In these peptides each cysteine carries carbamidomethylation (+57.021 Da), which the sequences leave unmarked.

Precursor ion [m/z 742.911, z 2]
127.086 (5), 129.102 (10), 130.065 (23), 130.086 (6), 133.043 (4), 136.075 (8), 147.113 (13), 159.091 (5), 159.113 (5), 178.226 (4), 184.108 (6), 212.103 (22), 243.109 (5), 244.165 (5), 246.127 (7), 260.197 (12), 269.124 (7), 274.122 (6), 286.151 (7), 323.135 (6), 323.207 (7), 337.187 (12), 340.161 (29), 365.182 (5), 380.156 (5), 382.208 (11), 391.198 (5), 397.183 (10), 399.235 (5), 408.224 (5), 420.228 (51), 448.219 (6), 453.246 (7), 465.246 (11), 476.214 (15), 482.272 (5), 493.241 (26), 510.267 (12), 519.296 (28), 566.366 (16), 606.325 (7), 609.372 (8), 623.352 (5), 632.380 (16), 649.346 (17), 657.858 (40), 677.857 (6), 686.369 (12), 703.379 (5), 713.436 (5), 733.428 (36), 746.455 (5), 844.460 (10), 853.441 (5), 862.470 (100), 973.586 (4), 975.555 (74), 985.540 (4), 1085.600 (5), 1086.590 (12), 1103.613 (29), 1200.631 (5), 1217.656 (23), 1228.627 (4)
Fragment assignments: 147.113 [y1 +K], 260.197 [y2 +I], 420.228 [y3 +C], 519.296 [y4 +V], 632.380 [y5 +L], 733.428 [y6 +T], 862.470 [y7 +E], 975.555 [y8 +I], 1103.613 [y9 +Q], 1217.656 [y10 +N], 657.858 [y11^2+ +P], 686.369 [y12^2+ +G], 382.208 [b4], 510.267 [b5 +Q], 623.352 [b6 +I], 853.441 [b8 +ET], 129.102 [y1-H2O], 130.086 [y1-NH3], 844.460 [y7-H2O], 1085.600 [y9-H2O], 1086.590 [y9-NH3], 1200.631 [y10-NH3], 649.346 [y11-NH3^2+], 677.857 [y12-NH3^2+], 365.182 [b4-NH3], 493.241 [b5-NH3], 606.325 [b6-NH3], 482.272 [a5], 184.108 [PN-CO internal], 212.103 [PN internal], 243.109 [NQ internal], 246.127 [CI-CO internal], 269.124 [GPN internal], 274.122 [CI internal], 340.161 [PNQ internal], 397.183 [GPNQ internal], 453.246 [PNQI internal], 133.043 [immonium C(cam)]
Putative peptide: LGPNQIETLVCIK (prob. 0.99)
Formula: C65H113N17O20S | Share of listed intensity explained: 78% | Measured neutral mass: 1483.807 Da | Residues whose order the peaks leave open: none

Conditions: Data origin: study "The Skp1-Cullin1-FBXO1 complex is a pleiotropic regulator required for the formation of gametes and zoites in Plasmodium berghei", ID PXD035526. The sample analysed here came from Plasmodium berghei anka. Sample conditions: strain: ANKA; extract: anti-HA co-immunoprecipitation.